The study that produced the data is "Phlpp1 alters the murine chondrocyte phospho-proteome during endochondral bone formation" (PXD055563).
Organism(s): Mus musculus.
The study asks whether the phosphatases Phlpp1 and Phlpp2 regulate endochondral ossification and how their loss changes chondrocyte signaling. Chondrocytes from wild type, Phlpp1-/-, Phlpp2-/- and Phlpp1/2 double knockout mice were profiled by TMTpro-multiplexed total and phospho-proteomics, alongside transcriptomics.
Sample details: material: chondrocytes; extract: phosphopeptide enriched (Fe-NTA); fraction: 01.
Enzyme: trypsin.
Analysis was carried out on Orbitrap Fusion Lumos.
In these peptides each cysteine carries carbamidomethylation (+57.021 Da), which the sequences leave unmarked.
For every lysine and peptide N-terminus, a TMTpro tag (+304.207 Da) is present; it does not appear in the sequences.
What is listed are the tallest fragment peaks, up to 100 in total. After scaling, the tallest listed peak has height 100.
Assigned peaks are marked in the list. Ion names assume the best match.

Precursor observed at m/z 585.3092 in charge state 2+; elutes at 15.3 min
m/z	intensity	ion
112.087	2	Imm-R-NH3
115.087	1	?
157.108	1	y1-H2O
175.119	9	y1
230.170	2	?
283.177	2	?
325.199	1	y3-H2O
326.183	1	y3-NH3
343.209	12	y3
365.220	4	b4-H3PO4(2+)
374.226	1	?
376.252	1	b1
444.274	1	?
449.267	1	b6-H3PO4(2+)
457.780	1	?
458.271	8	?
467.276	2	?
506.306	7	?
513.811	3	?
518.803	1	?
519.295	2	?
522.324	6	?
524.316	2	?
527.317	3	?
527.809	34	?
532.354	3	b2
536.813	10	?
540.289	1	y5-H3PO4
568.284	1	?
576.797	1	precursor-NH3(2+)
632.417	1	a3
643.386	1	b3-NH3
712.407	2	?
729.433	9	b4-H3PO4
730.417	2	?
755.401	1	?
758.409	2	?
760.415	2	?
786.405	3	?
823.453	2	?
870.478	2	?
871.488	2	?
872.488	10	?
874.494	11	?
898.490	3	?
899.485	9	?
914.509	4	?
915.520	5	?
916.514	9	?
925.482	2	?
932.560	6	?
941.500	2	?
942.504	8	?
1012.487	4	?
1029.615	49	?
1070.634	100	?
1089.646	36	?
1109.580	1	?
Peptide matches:
* ARQS(+79.97)PAR (strong)
PTMs: phosphorylation on S4
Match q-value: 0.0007
Precursor neutral mass: 1168.604 Da
Residues whose order the peaks leave open: Q3-S4, P5-A6